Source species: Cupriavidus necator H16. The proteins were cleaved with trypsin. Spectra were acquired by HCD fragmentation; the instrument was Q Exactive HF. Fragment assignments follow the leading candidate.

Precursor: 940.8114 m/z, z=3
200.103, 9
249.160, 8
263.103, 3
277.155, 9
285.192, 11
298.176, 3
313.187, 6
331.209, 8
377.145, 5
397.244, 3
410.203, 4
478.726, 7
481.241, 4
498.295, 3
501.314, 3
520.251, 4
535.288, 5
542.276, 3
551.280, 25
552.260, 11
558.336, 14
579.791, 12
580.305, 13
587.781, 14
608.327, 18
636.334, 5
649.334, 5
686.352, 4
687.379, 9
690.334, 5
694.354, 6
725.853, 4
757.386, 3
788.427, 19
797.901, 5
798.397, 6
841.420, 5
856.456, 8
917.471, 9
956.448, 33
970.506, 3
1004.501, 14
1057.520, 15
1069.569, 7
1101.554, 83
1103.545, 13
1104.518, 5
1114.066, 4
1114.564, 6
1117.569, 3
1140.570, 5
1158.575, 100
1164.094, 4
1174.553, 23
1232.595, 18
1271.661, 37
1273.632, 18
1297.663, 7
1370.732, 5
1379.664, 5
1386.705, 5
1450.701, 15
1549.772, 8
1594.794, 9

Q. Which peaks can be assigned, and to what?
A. internal-QA 200.10, a2 249.16, internal-FD 263.10, b2 277.16, y3 331.21, internal-NFD 377.15, internal-PPSQ 410.20, internal-PPSQA 481.24, y5 501.31, y11-18^2+ 542.28, y11^2+ 551.28, y6 558.34, y12^2+ 579.79, internal-PPSQAV 580.31, y13^2+ 636.33, b6 686.35, y7 687.38, b7 757.39, y8 788.43, b8 856.46, y9 917.47, b9 970.51, y10 1004.50, y11 1101.55, b10 1117.57, y12-18 1140.57, y12 1158.58, b11 1232.60, y13 1271.66, y14 1370.73, b12 1379.66, b13 1450.70, b14 1549.77

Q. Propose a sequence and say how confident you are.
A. LYPPSQAVNFDFAVIGPSETEGGIGVR
Conf.: 0.99

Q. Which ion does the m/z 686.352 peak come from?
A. At m/z 686.352 the ion is b6, which denotes the first 6 residues (LYPPSQ), charge 1+.